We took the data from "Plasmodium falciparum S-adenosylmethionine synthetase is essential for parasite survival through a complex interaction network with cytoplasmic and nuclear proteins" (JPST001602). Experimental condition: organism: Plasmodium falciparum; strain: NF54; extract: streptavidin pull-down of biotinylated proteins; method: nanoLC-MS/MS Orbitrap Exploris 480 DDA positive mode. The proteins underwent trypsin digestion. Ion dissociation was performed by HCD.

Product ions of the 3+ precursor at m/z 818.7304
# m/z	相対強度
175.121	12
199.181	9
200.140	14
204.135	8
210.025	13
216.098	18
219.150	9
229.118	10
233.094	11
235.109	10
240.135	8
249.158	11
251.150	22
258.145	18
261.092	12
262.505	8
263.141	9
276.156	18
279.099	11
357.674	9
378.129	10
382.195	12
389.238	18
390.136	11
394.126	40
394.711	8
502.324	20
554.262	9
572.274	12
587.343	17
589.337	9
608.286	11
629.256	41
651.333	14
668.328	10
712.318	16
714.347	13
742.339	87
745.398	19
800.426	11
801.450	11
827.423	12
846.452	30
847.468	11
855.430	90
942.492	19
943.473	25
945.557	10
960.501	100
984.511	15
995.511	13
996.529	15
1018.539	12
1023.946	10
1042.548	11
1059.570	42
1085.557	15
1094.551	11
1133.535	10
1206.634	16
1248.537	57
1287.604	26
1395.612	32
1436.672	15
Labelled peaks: 276.156 = y2, 389.238 = y3, 502.324 = y4, 745.398 = y6, 846.452 = y7, 960.501 = y8, 1059.570 = y9, 1206.634 = y10, 1436.672 = y12, 251.150 = b2, 382.195 = b3, 629.256 = b5, 742.339 = b6, 855.430 = b7, 1248.537 = b10, 1395.612 = b11, 258.145 = y2-H2O, 942.492 = y8-H2O, 943.473 = y8-NH3, 1042.548 = y9-NH3, 714.347 = a6, 827.423 = a7, 216.098 = int(NT), 279.099 = int(YD), 378.129 = int(DDF), 394.126 = int(YDD)
Proposed peptides:
1) LHMSC[Carbamidomethyl]IIYDDFVNTNELIEK [99%]
Mods: carbamidomethylation on C5
Molecular formula: C108H168N26O35S2
Calculated monoisotopic mass: 2453.1607 Da
Error: +3.5 ppm
Intensity explained: 64%
Backbone bonds with an ion: 14 of 19
Precursor neutral mass: 2453.169 Da
Stretches of unproven order: L1-H2, S4-C5, N15-E16, E19-K20